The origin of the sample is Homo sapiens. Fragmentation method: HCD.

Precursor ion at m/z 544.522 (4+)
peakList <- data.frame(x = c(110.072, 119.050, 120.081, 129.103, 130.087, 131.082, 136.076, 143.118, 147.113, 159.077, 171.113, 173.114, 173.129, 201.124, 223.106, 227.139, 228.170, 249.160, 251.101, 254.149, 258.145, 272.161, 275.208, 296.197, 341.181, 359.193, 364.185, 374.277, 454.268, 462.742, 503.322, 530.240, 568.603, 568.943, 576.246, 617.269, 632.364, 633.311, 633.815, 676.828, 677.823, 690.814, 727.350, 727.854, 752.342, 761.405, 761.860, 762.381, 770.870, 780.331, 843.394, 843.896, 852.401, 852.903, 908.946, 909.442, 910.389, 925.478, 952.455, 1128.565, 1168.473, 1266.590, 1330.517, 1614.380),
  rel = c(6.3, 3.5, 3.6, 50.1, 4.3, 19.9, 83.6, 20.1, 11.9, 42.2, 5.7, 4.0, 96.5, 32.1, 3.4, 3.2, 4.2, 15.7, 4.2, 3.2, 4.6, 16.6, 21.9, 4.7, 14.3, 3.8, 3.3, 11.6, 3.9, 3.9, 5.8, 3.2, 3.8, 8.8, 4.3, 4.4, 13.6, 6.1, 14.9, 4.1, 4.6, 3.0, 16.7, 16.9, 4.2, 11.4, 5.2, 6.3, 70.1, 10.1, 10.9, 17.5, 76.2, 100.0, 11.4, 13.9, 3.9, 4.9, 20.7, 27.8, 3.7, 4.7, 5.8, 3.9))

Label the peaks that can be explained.
110.072: imm(H), 120.081: imm(F), 129.103: y1-H2O, 130.087: y1-NH3, 131.082: a2, 136.076: imm(Y), 143.118: int. GL-CO, 147.113: y1, 159.077: b2, 171.113: int. GL, 173.129: int. LS-CO, 201.124: int. LS, 223.106: int. YS-CO, 228.170: int. VK, 251.101: int. YS, 254.149: b3-H2O, 258.145: int. GLS, 272.161: b3, 275.208: y2, 341.181: b4-H2O, 359.193: b4, 364.185: int. SLY, 374.277: y3, 454.268: b5-H2O, 462.742: y7++, 503.322: y4, 568.603: y14+++, 632.364: y5, 633.311: y10++, 676.828: y11++, 727.350: y12++, 727.854: y12++ isotope, 761.405: y6, 761.860: y13-H2O++, 770.870: y13++, 843.394: y14-H2O++, 843.896: y14-NH3++, 852.401: y14++, 852.903: y14++ isotope, 908.946: y15++, 909.442: y15++ isotope, 952.455: y16++, 1128.565: y9

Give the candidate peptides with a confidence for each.
TGLSLYSTSHGFYEEEVKK
Confidence in the match: 0.99

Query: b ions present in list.
b2, b3 and b4.